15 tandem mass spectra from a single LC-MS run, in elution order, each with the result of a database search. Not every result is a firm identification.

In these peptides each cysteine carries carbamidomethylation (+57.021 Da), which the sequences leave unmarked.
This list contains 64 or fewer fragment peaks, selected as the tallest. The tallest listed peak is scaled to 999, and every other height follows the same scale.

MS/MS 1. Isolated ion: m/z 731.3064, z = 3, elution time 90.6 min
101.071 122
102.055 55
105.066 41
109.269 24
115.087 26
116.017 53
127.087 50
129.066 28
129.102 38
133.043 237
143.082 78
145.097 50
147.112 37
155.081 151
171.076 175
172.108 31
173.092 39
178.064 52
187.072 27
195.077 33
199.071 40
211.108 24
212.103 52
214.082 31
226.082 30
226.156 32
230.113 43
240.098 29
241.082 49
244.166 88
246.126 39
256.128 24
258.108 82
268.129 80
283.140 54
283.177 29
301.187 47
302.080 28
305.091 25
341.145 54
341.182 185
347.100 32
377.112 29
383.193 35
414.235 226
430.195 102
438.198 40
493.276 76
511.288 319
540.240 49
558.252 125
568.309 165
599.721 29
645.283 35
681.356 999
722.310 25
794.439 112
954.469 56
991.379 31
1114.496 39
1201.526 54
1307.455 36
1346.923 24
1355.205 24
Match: ATQEGASGCESCCLP[Oxidation]GPP[Oxidation]GPK
Reliability: 0.90
Runners-up: -
Fragment annotation:
m/z 147.112: y1
m/z 244.166: y2
m/z 301.187: y3
m/z 414.235: y4
m/z 511.288: y5
m/z 568.309: y6
m/z 681.356: y7
m/z 341.182: y7^2
m/z 794.439: y8
m/z 954.469: y9
m/z 1114.496: y10
m/z 1201.526: y11
m/z 173.092: b2
m/z 430.195: b4
m/z 558.252: b6
m/z 645.283: b7
m/z 991.379: b10
m/z 129.102: y1-18
m/z 226.156: y2-18
m/z 283.177: y3-18
m/z 155.081: b2-18
m/z 283.140: b3-18
m/z 540.240: b6-18
m/z 145.097: a2
m/z 129.066: int GA
m/z 143.082: int P[Oxidation]G-28
m/z 171.076: int P[Oxidation]G
m/z 187.072: int EG
m/z 211.108: int PP[Oxidation]
m/z 212.103: int TQ-18
m/z 230.113: int TQ
m/z 240.098: int QE-18
m/z 258.108: int QE
m/z 268.129: int P[Oxidation]GP
m/z 305.091: int SGC
m/z 347.100: int GCE
m/z 377.112: int CES
m/z 438.198: int P[Oxidation]GPP[Oxidation]G
m/z 101.071: immonium Q
m/z 102.055: immonium E
m/z 133.043: immonium C(cam)

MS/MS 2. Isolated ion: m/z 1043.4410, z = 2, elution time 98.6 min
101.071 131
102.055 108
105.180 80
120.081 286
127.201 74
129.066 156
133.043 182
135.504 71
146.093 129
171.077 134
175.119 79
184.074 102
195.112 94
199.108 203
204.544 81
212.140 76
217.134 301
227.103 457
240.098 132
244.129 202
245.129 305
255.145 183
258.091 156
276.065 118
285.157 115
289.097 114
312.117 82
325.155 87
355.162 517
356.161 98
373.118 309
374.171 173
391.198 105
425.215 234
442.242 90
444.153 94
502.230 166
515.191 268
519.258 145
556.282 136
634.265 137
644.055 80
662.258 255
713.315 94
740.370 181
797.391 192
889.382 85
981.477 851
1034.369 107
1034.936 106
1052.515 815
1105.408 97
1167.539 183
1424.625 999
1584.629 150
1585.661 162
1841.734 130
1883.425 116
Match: FPEQCPCDAP[Oxidation]AGPSGGP[Oxidation]GPR
Reliability: 0.70
Runners-up: -
Fragment annotation:
m/z 175.119: y1
m/z 442.242: y4
m/z 556.282: y6
m/z 740.370: y8
m/z 797.391: y9
m/z 981.477: y11
m/z 1052.515: y12
m/z 1167.539: y13
m/z 1424.625: y15
m/z 245.129: b2
m/z 374.171: b3
m/z 502.230: b4
m/z 662.258: b5
m/z 1034.369: b8
m/z 1105.408: b9
m/z 255.145: y2-17
m/z 425.215: y4-17
m/z 356.161: b3-18
m/z 217.134: a2
m/z 634.265: a5
m/z 1034.936: precursor-17^2
m/z 129.066: int AG
m/z 171.077: int GP[Oxidation]
m/z 199.108: int PE-28
m/z 227.103: int PE
m/z 258.091: int CP
m/z 276.065: int CD
m/z 289.097: int QC
m/z 355.162: int PEQ
m/z 373.118: int PCD
m/z 444.153: int PCDA
m/z 515.191: int PEQC
m/z 101.071: immonium Q
m/z 102.055: immonium E
m/z 120.081: immonium F
m/z 133.043: immonium C(cam)

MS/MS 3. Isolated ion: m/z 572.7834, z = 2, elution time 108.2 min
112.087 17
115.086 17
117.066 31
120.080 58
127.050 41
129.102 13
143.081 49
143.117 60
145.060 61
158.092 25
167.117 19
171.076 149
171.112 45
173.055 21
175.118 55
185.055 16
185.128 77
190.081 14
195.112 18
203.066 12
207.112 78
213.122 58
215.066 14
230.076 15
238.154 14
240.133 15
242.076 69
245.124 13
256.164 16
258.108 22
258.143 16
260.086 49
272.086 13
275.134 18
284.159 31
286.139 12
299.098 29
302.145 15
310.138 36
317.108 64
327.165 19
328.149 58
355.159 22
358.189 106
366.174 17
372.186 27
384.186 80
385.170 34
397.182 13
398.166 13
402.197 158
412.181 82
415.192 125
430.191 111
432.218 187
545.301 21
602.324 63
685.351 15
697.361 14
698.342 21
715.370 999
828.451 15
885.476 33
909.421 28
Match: GSDGLP[Oxidation]GLP[Oxidation]GSR
Reliability: 0.75
Runners-up: -
Fragment annotation:
m/z 175.118: y1
m/z 432.218: y4
m/z 545.301: y5
m/z 602.324: y6
m/z 715.370: y7
m/z 358.189: y7^2
m/z 828.451: y8
m/z 885.476: y9
m/z 145.060: b2
m/z 260.086: b3
m/z 317.108: b4
m/z 430.191: b5
m/z 158.092: y1-17
m/z 245.124: y2-17
m/z 302.145: y3-17
m/z 415.192: y4-17
m/z 697.361: y7-18
m/z 698.342: y7-17
m/z 127.050: b2-18
m/z 242.076: b3-18
m/z 299.098: b4-18
m/z 412.181: b5-18
m/z 117.066: a2
m/z 402.197: a5
m/z 143.081: int P[Oxidation]G-28
m/z 143.117: int GL-28
m/z 171.076: int P[Oxidation]G
m/z 171.112: int GL
m/z 173.055: int DG
m/z 185.055: int SD-18
m/z 203.066: int SD
m/z 258.108: int P[Oxidation]GS
m/z 284.159: int GLP[Oxidation]
m/z 286.139: int DGL
m/z 112.087: immonium R-17

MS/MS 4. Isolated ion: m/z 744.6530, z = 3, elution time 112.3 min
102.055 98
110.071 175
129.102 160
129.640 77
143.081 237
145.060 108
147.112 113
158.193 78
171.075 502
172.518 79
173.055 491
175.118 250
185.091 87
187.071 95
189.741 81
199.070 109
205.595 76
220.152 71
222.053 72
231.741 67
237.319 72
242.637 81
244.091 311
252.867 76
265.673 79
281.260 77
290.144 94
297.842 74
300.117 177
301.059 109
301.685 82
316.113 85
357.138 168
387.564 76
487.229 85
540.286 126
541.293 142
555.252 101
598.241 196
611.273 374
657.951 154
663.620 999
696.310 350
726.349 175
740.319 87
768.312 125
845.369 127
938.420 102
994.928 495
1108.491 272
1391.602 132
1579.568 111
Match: DGAP[Oxidation]GEGP[Oxidation]GAP[Oxidation]GP[Oxidation]P[Oxidation]GPDADLHDR
Reliability: 0.70
Runners-up: -
Fragment annotation:
m/z 175.118: y1
m/z 290.144: y2
m/z 540.286: y4
m/z 726.349: y6
m/z 938.420: y8
m/z 1108.491: y10
m/z 611.273: y11^2
m/z 1391.602: y13
m/z 696.310: y13^2
m/z 845.369: y17^2
m/z 994.928: y20^2
m/z 663.620: y20^3
m/z 173.055: b2
m/z 244.091: b3
m/z 357.138: b4
m/z 205.595: y3-17^2
m/z 145.060: a2
m/z 143.081: int P[Oxidation]G-28
m/z 171.075: int P[Oxidation]G
m/z 185.091: int AP[Oxidation]
m/z 187.071: int GE
m/z 300.117: int P[Oxidation]GE
m/z 102.055: immonium E
m/z 110.071: immonium H

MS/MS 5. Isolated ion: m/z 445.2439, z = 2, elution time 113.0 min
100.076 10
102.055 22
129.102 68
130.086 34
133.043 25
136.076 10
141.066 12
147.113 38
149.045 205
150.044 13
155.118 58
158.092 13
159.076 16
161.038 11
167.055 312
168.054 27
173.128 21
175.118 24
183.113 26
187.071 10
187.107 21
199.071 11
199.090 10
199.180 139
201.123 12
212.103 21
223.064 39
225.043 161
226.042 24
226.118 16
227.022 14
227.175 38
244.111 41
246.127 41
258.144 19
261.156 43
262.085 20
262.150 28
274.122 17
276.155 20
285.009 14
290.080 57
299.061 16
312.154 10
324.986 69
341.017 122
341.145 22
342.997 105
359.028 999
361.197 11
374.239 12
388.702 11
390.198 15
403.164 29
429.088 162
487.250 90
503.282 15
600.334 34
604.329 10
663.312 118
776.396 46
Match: ILCEINK
Reliability: 0.90
Runners-up: -
Fragment annotation:
m/z 147.113: y1
m/z 261.156: y2
m/z 374.239: y3
m/z 503.282: y4
m/z 663.312: y5
m/z 776.396: y6
m/z 388.702: y6^2
m/z 227.175: b2
m/z 129.102: y1-18
m/z 130.086: y1-17
m/z 199.180: a2
m/z 102.055: immonium E
m/z 133.043: immonium C(cam)

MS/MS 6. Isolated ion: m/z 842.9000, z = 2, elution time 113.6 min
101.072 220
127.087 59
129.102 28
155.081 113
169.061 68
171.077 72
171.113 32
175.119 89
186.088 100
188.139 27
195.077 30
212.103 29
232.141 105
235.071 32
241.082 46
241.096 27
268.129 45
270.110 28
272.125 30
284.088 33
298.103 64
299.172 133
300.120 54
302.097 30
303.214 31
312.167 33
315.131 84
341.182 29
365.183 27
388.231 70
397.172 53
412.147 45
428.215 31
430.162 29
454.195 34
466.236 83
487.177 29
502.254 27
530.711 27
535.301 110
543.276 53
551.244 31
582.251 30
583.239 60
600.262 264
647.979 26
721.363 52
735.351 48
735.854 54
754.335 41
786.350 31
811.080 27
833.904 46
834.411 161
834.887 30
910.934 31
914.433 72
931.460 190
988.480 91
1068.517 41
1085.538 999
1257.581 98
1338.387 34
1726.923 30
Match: IGQEGDPGPP[Oxidation]GEFGVGR
Reliability: 0.75
Runners-up: -
Fragment annotation:
m/z 175.119: y1
m/z 232.141: y2
m/z 388.231: y4
m/z 535.301: y5
m/z 721.363: y7
m/z 834.411: y8
m/z 931.460: y9
m/z 466.236: y9^2
m/z 988.480: y10
m/z 1085.538: y11
m/z 543.276: y11^2
m/z 1257.581: y13
m/z 171.113: b2
m/z 299.172: b3
m/z 428.215: b4
m/z 600.262: b6
m/z 754.335: b8
m/z 914.433: y9-17
m/z 1068.517: y11-17
m/z 582.251: b6-18
m/z 583.239: b6-17
m/z 127.087: int PG-28
m/z 155.081: int PG
m/z 171.077: int P[Oxidation]G
m/z 186.088: int GQ
m/z 268.129: int GPP[Oxidation]
m/z 270.110: int GDP
m/z 284.088: int EGD-18
m/z 300.120: int P[Oxidation]GE
m/z 302.097: int EGD
m/z 315.131: int GQE
m/z 365.183: int PGPP[Oxidation]
m/z 397.172: int PP[Oxidation]GE
m/z 551.244: int PGPP[Oxidation]GE
m/z 101.072: immonium Q

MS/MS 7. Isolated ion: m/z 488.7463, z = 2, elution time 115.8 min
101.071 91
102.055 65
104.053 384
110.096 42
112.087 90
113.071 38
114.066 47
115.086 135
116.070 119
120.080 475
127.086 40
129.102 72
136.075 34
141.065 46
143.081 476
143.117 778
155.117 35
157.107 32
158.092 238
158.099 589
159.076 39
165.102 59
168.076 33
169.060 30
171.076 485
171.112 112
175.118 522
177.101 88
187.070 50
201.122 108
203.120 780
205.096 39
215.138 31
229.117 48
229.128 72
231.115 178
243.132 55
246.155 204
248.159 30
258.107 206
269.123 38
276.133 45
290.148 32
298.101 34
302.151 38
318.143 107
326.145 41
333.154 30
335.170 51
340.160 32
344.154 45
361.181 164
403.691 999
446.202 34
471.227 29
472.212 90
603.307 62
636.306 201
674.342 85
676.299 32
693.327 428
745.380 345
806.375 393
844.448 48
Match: MVAADLEAR as its M+1 isotope
Reliability: 0.90
Runners-up: -
Fragment annotation:
m/z 175.118: y1
m/z 246.155: y2
m/z 603.307: y5
m/z 674.342: y6
m/z 745.380: y7
m/z 844.448: y8
m/z 231.115: b2
m/z 302.151: b3
m/z 157.107: y1-18
m/z 158.092: y1-17
m/z 229.128: y2-17
m/z 203.120: a2
m/z 258.107: int AAD
m/z 102.055: immonium E
m/z 104.053: immonium M
m/z 112.087: immonium R-17

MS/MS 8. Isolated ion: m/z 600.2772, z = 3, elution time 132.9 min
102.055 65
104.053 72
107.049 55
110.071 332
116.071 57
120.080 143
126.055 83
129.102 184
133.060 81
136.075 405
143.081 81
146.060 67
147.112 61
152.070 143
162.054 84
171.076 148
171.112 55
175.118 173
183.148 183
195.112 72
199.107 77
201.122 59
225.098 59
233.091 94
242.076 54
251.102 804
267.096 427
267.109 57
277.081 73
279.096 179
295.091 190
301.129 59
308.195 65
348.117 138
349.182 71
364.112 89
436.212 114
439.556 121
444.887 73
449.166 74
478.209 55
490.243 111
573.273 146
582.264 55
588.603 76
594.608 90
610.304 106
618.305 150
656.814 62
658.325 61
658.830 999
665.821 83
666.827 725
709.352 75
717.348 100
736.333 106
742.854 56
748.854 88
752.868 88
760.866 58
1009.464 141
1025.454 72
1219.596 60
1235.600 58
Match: DYSTPP[Oxidation]LSSVYHSSSR
Reliability: 0.40
Runners-up: DYSTP[Oxidation]PLSSVYHSSSR (0.30)
Localization is not certain.
Fragment annotation for the first candidate:
m/z 175.118: y1
m/z 349.182: y3
m/z 436.212: y4
m/z 573.273: y5
m/z 736.333: y6
m/z 1009.464: y9
m/z 1235.600: y11
m/z 618.305: y11^2
m/z 666.827: y12^2
m/z 717.348: y13^2
m/z 760.866: y14^2
m/z 279.096: b2
m/z 348.117: b3-18
m/z 449.166: b4-18
m/z 251.102: a2
m/z 594.608: precursor-17^3
m/z 171.112: int TP-28
m/z 199.107: int TP
m/z 201.122: int LS
m/z 225.098: int HS
m/z 301.129: int YH
m/z 110.071: immonium H
m/z 136.075: immonium Y

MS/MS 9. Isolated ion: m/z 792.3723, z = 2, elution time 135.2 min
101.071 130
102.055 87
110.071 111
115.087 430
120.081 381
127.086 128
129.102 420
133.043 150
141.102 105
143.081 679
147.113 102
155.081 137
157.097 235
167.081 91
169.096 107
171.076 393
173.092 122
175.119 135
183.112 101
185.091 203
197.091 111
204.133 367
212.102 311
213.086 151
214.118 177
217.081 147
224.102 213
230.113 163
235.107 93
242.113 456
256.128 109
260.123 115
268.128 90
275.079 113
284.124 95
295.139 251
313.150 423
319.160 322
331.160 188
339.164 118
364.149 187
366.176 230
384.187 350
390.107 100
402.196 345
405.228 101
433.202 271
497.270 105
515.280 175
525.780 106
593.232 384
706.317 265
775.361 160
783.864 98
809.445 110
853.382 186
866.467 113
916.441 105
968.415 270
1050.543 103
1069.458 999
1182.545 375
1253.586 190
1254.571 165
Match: AASTAITDFLCNN[Deamidated]GK
Reliability: 0.99
Runners-up: -
Fragment annotation:
m/z 147.113: y1
m/z 204.133: y2
m/z 319.160: y3
m/z 433.202: y4
m/z 593.232: y5
m/z 706.317: y6
m/z 853.382: y7
m/z 968.415: y8
m/z 1069.458: y9
m/z 1182.545: y10
m/z 1253.586: y11
m/z 143.081: b2
m/z 230.113: b3
m/z 331.160: b4
m/z 402.196: b5
m/z 515.280: b6
m/z 129.102: y1-18
m/z 212.102: b3-18
m/z 313.150: b4-18
m/z 384.187: b5-18
m/z 497.270: b6-18
m/z 115.087: a2
m/z 155.081: int TA-18
m/z 173.092: int TA
m/z 217.081: int TD
m/z 242.113: int AST-18
m/z 260.123: int AST
m/z 275.079: int CN
m/z 364.149: int TDF
m/z 390.107: int CNN[Deamidated]
m/z 120.081: immonium F
m/z 133.043: immonium C(cam)

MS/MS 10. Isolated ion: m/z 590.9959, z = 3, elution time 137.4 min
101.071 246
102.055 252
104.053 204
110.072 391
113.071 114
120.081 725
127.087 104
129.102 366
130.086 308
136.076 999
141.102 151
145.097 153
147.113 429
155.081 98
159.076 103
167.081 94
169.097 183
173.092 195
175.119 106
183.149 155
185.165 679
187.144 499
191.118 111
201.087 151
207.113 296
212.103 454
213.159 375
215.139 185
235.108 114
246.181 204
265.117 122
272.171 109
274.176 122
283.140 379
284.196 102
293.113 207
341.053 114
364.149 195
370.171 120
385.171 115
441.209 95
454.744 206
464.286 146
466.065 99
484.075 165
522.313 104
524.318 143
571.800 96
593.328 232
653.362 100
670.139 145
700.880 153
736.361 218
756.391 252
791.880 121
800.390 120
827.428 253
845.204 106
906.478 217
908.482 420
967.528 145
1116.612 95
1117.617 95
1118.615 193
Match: VIASPNAPIPATDIHPR as its M+2 isotope
Reliability: 0.75
Runners-up: -
Fragment annotation:
m/z 175.119: y1
m/z 272.171: y2
m/z 522.313: y4
m/z 906.478: y8
m/z 1116.612: y10
m/z 213.159: b2
m/z 284.196: b3
m/z 653.362: b7
m/z 185.165: a2
m/z 110.072: immonium H
m/z 1117.617: y10 iso1
m/z 1118.615: y10 iso2

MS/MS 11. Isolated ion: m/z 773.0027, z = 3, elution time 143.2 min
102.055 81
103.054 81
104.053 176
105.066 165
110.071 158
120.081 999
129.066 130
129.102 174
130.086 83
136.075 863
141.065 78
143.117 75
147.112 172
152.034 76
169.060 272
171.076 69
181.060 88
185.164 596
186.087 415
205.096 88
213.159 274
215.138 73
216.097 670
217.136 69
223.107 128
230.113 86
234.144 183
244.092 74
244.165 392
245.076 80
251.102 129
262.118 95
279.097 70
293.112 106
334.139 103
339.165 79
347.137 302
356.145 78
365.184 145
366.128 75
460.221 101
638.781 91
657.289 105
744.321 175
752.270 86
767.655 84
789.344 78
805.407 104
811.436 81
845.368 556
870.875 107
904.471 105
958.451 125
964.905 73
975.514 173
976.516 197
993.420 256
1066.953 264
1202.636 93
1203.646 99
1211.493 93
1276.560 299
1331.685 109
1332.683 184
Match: SQMITQ[Deamidated]EDYDFITSYEMSK
Reliability: 0.55
Runners-up: SQMITQEDYDFITSYEMSK as its M+1 isotope (0.35)
Deamidation and a 13C precursor both add about 1 Da.
Fragment annotation for the first candidate:
m/z 147.112: y1
m/z 234.144: y2
m/z 365.184: y3
m/z 657.289: y5
m/z 744.321: y6
m/z 845.368: y7
m/z 958.451: y8
m/z 216.097: b2
m/z 347.137: b3
m/z 460.221: b4
m/z 129.102: y1-18
m/z 130.086: y1-17
m/z 102.055: immonium E
m/z 104.053: immonium M
m/z 120.081: immonium F
m/z 136.075: immonium Y

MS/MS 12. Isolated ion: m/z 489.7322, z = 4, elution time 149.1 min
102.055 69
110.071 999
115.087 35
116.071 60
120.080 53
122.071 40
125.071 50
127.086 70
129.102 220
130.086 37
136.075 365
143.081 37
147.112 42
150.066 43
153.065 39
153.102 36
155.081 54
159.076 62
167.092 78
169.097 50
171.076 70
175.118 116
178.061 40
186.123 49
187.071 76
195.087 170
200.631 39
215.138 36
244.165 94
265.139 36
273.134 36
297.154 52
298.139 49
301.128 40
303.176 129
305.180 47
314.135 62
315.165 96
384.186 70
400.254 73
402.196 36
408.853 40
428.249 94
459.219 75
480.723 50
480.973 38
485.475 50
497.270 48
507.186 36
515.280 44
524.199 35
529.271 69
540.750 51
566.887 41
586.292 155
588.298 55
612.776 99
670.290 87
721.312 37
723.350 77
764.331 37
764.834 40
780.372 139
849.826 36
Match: KGEISTN[Deamidated]GSYHGHGPEQR as its M+1 isotope
Reliability: 0.90
Runners-up: -
Fragment annotation:
m/z 175.118: y1
m/z 303.176: y2
m/z 529.271: y4
m/z 265.139: y4^2
m/z 586.292: y5
m/z 723.350: y6
m/z 780.372: y7
m/z 459.219: y8^2
m/z 540.750: y9^2
m/z 612.776: y11^2
m/z 408.853: y11^3
m/z 670.290: y12^2
m/z 764.331: y14^2
m/z 186.123: b2
m/z 315.165: b3
m/z 428.249: b4
m/z 515.280: b5
m/z 169.097: b2-17
m/z 297.154: b3-18
m/z 298.139: b3-17
m/z 497.270: b5-18
m/z 400.254: a4
m/z 127.086: int GP-28
m/z 155.081: int GP
m/z 159.076: int GE-28
m/z 167.092: int HG-28
m/z 187.071: int GE
m/z 195.087: int HG
m/z 273.134: int YH-28
m/z 301.128: int YH
m/z 102.055: immonium E
m/z 110.071: immonium H
m/z 136.075: immonium Y
m/z 764.834: y14^2 iso1

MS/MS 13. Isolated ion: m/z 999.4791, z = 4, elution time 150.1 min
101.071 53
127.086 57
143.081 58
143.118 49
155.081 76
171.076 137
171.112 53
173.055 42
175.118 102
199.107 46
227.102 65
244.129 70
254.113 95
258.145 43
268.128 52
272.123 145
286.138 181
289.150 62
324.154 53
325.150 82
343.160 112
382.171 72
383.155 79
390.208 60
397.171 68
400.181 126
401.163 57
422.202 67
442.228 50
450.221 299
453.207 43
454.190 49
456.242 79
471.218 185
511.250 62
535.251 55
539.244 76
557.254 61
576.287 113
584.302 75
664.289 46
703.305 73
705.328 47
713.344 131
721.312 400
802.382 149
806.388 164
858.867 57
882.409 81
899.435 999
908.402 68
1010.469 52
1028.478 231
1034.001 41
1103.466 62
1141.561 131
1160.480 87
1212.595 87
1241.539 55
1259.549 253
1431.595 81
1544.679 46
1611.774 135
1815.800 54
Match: GPP[Oxidation]GPP[Oxidation]GEP[Oxidation]GPDGVDGIDGVIGDIGLP[Oxidation]GTQAIEPPEWSQR
Reliability: 0.65
Runners-up: GP[Oxidation]PGPP[Oxidation]GEP[Oxidation]GPDGVDGIDGVIGDIGLP[Oxidation]GTQAIEPPEWSQR (0.05)
Localization is not certain.
Fragment annotation for the first candidate:
m/z 175.118: y1
m/z 390.208: y3
m/z 576.287: y4
m/z 705.328: y5
m/z 802.382: y6
m/z 899.435: y7
m/z 450.221: y7^2
m/z 1028.478: y8
m/z 1141.561: y9
m/z 1212.595: y10
m/z 1611.774: y14
m/z 806.388: y14^2
m/z 1034.001: y19^2
m/z 155.081: b2
m/z 268.128: b3
m/z 325.150: b4
m/z 422.202: b5
m/z 535.251: b6
m/z 721.312: b8
m/z 1103.466: b12
m/z 1160.480: b13
m/z 1259.549: b14
m/z 1431.595: b16
m/z 1544.679: b17
m/z 1815.800: b20
m/z 882.409: y7-17
m/z 1010.469: y8-18
m/z 703.305: b8-18
m/z 1241.539: b14-18
m/z 127.086: a2
m/z 143.081: int P[Oxidation]G-28
m/z 143.118: int GI-28
m/z 171.076: int P[Oxidation]G
m/z 171.112: int GI
m/z 173.055: int DG
m/z 199.107: int EP-28
m/z 227.102: int EP
m/z 272.123: int DGV
m/z 286.138: int DGI
m/z 324.154: int EPP
m/z 343.160: int GIDG
m/z 383.155: int P[Oxidation]GPD
m/z 397.171: int PP[Oxidation]GE
m/z 400.181: int P[Oxidation]GTQ
m/z 401.163: int DGID
m/z 442.228: int QAIE
m/z 471.218: int P[Oxidation]GTQA
m/z 539.244: int P[Oxidation]GPDGV
m/z 584.302: int P[Oxidation]GTQAI
m/z 101.071: immonium Q

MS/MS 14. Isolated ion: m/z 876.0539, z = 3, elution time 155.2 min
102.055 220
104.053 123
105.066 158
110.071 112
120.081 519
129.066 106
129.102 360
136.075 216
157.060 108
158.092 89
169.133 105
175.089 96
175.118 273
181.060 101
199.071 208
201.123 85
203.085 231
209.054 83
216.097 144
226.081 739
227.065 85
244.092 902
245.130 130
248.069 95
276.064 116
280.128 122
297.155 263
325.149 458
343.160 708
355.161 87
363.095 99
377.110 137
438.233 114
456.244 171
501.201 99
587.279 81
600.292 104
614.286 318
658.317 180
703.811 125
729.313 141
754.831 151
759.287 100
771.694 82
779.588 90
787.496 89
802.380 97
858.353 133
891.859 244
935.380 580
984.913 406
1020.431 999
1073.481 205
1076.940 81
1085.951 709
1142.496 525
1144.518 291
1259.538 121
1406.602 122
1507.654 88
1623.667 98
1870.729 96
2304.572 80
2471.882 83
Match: ENVLMAVSCDTFDASKEDIN[Ammonia-loss]NDR
Reliability: 0.35
Runners-up: ENVLMAVSCDTFDASKEDINN[Ammonia-loss]DR (0.35)
Localization is not certain.
Fragment annotation for the first candidate:
m/z 175.118: y1
m/z 501.201: y4
m/z 614.286: y5
m/z 729.313: y6
m/z 858.353: y7
m/z 1073.481: y9
m/z 1144.518: y10
m/z 1259.538: y11
m/z 1406.602: y12
m/z 703.811: y12^2
m/z 1507.654: y13
m/z 891.859: y15^2
m/z 935.380: y16^2
m/z 984.913: y17^2
m/z 1020.431: y18^2
m/z 1085.951: y19^2
m/z 1142.496: y20^2
m/z 244.092: b2
m/z 343.160: b3
m/z 456.244: b4
m/z 587.279: b5
m/z 658.317: b6
m/z 158.092: y1-17
m/z 1076.940: y19-18^2
m/z 226.081: b2-18
m/z 227.065: b2-17
m/z 325.149: b3-18
m/z 438.233: b4-18
m/z 1623.667: b15-17
m/z 102.055: a1
m/z 216.097: a2
m/z 175.089: int MA-28
m/z 203.085: int MA
m/z 245.130: int LM
m/z 248.069: int SC
m/z 276.064: int CD
m/z 363.095: int SCD
m/z 377.110: int CDT
m/z 104.053: immonium M
m/z 120.081: immonium F

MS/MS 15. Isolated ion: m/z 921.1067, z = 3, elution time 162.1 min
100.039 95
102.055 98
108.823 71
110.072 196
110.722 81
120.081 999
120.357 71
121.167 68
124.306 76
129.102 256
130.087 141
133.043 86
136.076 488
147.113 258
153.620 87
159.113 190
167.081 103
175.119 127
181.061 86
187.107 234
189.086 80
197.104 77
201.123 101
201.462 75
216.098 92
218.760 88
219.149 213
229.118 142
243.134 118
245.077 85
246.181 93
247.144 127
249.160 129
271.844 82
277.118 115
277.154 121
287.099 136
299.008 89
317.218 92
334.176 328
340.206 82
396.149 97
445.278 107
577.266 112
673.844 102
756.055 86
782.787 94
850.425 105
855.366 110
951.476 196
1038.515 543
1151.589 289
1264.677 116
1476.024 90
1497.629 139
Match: SVFVEYDEEN[Deamidated]GNLLLSTFEEQAVK
Reliability: 0.75
Runners-up: SVFVEYDEENGN[Deamidated]LLLSTFEEQAVK (0.15)
Fragment annotation for the first candidate:
m/z 147.113: y1
m/z 246.181: y2
m/z 317.218: y3
m/z 159.113: y3^2
m/z 445.278: y4
m/z 850.425: y7
m/z 951.476: y8
m/z 1038.515: y9
m/z 1151.589: y10
m/z 1264.677: y11
m/z 187.107: b2
m/z 334.176: b3
m/z 1497.629: b13
m/z 129.102: y1-18
m/z 130.087: y1-17
m/z 189.086: int ST
m/z 201.123: int LS
m/z 219.149: int VF-28
m/z 229.118: int VE
m/z 245.077: int DE
m/z 247.144: int VF
m/z 277.118: int FE
m/z 287.099: int N[Deamidated]GN
m/z 102.055: immonium E
m/z 120.081: immonium F
m/z 136.076: immonium Y

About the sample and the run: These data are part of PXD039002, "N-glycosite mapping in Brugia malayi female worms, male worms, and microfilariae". The sample originates from Brugia malayi. Experimental condition: material: whole worms; time: adult male; treatment: PNGase F deglycosylation in 18O water; extract: total tryptic peptides (no enrichment). Protein cleavage by trypsin. Acquired on Q Exactive.